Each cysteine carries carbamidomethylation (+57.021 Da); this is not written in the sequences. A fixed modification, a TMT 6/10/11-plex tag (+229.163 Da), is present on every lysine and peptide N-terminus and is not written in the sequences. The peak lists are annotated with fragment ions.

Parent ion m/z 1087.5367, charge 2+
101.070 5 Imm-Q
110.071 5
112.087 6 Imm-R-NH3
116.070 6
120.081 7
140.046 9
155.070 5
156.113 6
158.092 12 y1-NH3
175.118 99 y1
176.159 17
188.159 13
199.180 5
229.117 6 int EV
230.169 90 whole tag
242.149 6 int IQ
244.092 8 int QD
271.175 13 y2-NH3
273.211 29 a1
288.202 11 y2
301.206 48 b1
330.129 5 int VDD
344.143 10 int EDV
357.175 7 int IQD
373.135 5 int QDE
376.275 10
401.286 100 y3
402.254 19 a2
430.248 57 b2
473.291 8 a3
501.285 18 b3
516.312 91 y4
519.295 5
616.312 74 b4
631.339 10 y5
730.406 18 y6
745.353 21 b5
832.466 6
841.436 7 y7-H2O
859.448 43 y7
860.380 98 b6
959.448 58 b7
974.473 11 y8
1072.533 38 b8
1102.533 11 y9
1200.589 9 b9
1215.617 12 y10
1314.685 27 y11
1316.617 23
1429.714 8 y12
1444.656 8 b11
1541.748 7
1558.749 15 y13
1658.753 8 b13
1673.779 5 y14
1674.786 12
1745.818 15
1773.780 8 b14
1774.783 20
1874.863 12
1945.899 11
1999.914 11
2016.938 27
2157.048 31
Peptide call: AEADEDVIQDEVDDLLR
Match probability: 0.99
Mods: only the fixed ones
Elemental formula: C88[13C]4H149N22[15N]O37
Theoretical neutral mass: 2173.0589 Da
Intensity explained: 81%
Cleavages seen: 16 of 16
Protein's organism: Nematostella vectensis
Order not fixed by the main ion series: none

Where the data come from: The sample under study is from Nematostella vectensis. Conditions of this sample: material: decellularized mesoglea (extracellular matrix). Digestion: trypsin. What were the spectra measured on? Q Exactive.